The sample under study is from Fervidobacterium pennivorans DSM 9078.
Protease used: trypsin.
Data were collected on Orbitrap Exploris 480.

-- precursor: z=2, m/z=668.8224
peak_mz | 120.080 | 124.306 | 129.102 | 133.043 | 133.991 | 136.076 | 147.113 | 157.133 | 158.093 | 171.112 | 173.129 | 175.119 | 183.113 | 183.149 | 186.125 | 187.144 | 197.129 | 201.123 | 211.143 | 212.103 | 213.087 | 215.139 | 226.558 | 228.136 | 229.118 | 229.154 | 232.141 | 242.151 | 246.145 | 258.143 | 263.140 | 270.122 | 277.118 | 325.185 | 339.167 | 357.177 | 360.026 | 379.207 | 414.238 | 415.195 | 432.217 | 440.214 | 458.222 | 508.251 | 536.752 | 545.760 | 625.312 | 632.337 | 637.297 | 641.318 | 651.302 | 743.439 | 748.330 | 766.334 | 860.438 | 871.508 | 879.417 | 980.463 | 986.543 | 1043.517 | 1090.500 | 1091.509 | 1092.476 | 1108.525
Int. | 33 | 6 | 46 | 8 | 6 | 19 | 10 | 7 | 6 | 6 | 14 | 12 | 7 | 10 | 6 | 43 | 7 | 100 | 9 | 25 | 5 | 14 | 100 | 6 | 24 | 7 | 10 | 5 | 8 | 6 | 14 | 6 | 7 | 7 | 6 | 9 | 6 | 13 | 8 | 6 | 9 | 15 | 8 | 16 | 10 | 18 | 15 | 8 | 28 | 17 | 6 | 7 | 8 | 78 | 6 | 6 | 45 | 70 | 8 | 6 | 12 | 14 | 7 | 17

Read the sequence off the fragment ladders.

A precursor at m/z 668.8224 with charge 2+ means a neutral mass of 1335.630 Da.

y ladder as read from the C-terminus, with water plus a proton (19.018) as the base:
y1 175.119: +156.101 = R
y2 232.141: +57.022 = G
y3 379.207: +147.066 = F
y4 508.251: +129.044 = E
y5 637.297: +129.046 = E
y6 766.334: +129.037 = E
y7 879.417: +113.083 = L/I
y8 980.463: +101.046 = T
y9 1108.525: +128.062 = Q
From the final y ion to the whole peptide (MH+): 228.11 = a mass that would fit D + L/I, or E + V, or M + P

b-ion series, N-terminus onward, starting at 1.007 (a proton):
b2 229.118: +228.111 = a mass that would fit D + L/I, or E + V, or M + P
b3 357.177: +128.059 = Q
b4 458.222: +101.045 = T

Sequence with mass gaps: <gap 228.111>QTLEEEFGR. Mass does not tell L from I, so L stands for either.

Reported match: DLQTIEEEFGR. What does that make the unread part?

228.111 Da is DL, whose residues add up to 228.111.
Its calculated mass is 1335.631 Da, and the precursor gives 1335.630.

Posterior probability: 99%
Peak labels: 175.119 y1+; 232.141 y2+; 379.207 y3+; 508.251 y4+; 637.297 y5+; 766.334 y6+; 879.417 y7+; 440.214 y7++; 980.463 y8+; 1108.525 y9+; 229.118 b2+; 357.177 b3+; 458.222 b4+; 158.093 y1-NH3+; 748.330 y6-H2O+; 1090.500 y9-H2O+; 1091.509 y9-NH3+; 545.760 y9-H2O++; 339.167 b3-H2O+; 201.123 a2+; 187.144 int TI-CO; 197.129 int TI-H2O; 215.139 int TI; 242.151 int LQ; 277.118 int EF; 120.080 immonium F